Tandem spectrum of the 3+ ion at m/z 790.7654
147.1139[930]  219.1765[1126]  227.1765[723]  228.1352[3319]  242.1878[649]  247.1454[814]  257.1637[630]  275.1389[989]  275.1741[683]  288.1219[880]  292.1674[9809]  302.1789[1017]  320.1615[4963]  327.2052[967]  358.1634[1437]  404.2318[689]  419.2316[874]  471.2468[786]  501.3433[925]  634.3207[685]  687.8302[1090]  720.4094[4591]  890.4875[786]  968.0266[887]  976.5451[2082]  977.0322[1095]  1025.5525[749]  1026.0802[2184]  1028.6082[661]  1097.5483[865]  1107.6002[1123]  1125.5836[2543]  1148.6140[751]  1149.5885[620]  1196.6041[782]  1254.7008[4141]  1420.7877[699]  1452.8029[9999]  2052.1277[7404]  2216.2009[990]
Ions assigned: y1 (147.1139), y2 (275.1741), y4 (501.3433), y9 (1028.6082), y11 (1254.7008), y13 (1452.8029), y17 2+ (976.5451), y18 2+ (1026.0802), y19 2+ (1107.6002), b2 (320.1615), b3 (419.2316), y2-H2O (257.1637), y17-NH3 2+ (968.0266), a2 (292.1674), int(IL) (227.1765), int(LK) (242.1878), int(KPT) (327.2052), int(VEE) (358.1634), int(VEEL) (471.2468)
Candidate: (cam)-VYVEELKPTPEGDLEILLQK
Assignment confidence: 40%
Observed mass: 2369.274 Da

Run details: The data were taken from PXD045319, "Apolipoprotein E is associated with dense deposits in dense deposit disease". The sample was obtained from Homo sapiens. Conditions of this sample: material: laser-microdissected glomeruli (FFPE kidney biopsy); clinical group: dense deposit disease. Digestion: trypsin.